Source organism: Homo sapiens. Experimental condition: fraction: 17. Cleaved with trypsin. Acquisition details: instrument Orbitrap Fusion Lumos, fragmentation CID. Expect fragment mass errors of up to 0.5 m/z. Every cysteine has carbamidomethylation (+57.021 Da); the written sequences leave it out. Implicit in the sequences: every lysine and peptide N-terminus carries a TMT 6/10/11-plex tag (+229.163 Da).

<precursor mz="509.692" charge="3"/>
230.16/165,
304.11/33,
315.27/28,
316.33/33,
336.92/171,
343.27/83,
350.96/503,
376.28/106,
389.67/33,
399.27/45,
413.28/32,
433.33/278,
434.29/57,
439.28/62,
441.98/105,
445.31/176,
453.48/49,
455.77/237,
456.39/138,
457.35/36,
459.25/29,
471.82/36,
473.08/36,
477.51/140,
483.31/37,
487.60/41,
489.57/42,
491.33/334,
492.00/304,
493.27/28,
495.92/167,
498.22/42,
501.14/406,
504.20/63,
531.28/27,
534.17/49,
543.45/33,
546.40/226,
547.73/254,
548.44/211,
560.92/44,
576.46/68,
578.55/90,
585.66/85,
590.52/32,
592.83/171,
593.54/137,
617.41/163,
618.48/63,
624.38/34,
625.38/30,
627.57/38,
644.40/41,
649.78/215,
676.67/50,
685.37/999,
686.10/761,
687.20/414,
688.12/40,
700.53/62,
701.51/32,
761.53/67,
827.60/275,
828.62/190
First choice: LKPLAIGK
Assignment confidence: firm, 99%
Not ruled out: none found
Molecular formula: C64[13C]12H134N13[15N]3O15 | Cleavages seen: 6 of 7 | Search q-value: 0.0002 | From protein: Jerky protein homolog (JRK, O75564) | Residues: 230-237 | Taxon: Homo sapiens | Measured neutral mass: 1526.054 Da | Stretches of unproven order: P3-L4
Labelled peaks: a1+ = 315.27, b1+ = 343.27, b2++ = 350.96, y1+ = 376.28, y2+ = 433.33, y2+ M+1 = 434.29, b4++ = 455.77, b5++ = 491.33, y3+ = 546.40, b7++ = 576.46, y7++ = 592.83, y4+ = 617.41, y4+ M+1 = 618.48, b2+ = 700.53, b2+ M+1 = 701.51, y6+ = 827.60, y6+ M+1 = 828.62